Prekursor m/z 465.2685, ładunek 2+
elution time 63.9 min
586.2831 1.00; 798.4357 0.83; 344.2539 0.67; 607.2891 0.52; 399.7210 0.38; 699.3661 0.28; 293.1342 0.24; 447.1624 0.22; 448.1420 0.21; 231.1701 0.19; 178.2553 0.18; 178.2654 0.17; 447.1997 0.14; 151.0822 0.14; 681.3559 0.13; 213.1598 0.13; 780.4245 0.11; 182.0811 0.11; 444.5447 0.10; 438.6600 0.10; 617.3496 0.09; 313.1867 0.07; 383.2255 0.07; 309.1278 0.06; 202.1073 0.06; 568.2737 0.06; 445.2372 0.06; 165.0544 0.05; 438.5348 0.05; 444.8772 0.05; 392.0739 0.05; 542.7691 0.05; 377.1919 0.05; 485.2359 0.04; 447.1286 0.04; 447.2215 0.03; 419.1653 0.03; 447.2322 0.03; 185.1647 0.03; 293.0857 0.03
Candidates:
1. AIQDGTIVL, 99%
Elemental formula: C41H72N10O14; Theoretical neutral mass: 928.5229 Da; Mass error: -0.5 ppm; Intensity explained: 53%; Bond coverage: 5 of 8; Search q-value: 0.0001; From protein: Protein FAM3C (FAM3C, Q92520); Organism: Homo sapiens; Measured neutral mass: 928.522 Da; Residues whose order the peaks leave open: A1-Q3, D4-G5
Explained peaks: y2 (231.1701); y3 (344.2539); y6 (617.3496); b3 (313.1867); b5 (485.2359); b6 (586.2831); b7 (699.3661); b8 (798.4357); y2-H2O (213.1598); b6-H2O (568.2737); b7-H2O (681.3559); b8-H2O (780.4245)

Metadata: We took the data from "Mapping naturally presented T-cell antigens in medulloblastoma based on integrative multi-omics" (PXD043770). Species sampled: Homo sapiens. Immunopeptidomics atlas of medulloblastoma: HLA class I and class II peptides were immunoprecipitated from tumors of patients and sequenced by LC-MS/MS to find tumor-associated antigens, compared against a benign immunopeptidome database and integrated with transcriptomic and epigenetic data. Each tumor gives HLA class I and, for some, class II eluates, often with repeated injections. Sample details: material: brain tumor tissue; clinical group: medulloblastoma; extract: HLA class I immunoprecipitation (W6/32). Prep note: protease digestion skipped. Instrument used: Orbitrap Fusion Lumos. Fragmentation used: CID.